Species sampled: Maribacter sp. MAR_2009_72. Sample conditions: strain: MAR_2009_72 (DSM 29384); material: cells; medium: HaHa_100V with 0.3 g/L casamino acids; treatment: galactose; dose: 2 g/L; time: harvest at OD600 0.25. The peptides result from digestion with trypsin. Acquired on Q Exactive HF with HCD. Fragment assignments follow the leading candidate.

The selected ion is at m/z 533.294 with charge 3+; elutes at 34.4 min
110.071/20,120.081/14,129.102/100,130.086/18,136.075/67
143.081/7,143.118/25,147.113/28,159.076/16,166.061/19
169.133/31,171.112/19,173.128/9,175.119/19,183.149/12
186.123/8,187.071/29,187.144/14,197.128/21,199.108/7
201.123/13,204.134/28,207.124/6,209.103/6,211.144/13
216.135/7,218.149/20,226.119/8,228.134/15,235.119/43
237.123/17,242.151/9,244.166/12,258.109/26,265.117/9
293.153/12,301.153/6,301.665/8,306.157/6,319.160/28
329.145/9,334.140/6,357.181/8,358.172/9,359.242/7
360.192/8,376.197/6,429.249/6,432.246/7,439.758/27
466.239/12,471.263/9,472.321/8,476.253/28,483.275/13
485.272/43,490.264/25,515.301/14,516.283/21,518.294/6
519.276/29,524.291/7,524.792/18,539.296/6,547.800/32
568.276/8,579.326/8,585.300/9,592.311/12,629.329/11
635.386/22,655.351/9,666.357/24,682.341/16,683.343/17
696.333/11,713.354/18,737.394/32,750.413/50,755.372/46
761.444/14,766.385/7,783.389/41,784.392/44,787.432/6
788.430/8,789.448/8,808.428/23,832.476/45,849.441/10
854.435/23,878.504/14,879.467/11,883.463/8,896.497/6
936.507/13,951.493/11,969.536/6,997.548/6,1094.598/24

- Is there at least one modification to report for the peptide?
  No.

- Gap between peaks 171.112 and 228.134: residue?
  The observed gap, 57.022, agrees with the residue mass of glycine (G), 57.021.

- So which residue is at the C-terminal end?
  K (lysine).

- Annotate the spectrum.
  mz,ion
147.113,y(1)
518.294,y(5)
655.351,y(6)
896.497,y(8)
997.548,y(9)
1094.598,y(10)
547.800,y(10)++
629.329,y(11)++
171.112,b(2)
228.134,b(3)
129.102,y(1)-H2O
130.086,y(1)-NH3
766.385,y(7)-NH3
879.467,y(8)-NH3
490.264,y(9)-H2O++
143.118,a(2)
110.071,H immonium
136.075,Y immonium

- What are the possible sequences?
  VAGLYPTLQHTGNVK - very strong, 99%
Probable second peptide in the scan: IPVYYGQPK, charge 2, m/z 532.79; its peaks: b(2) 211.144, y(2) 244.166, y(5) 592.311, y(6) 755.372, y(7) 854.435, y(8) 951.493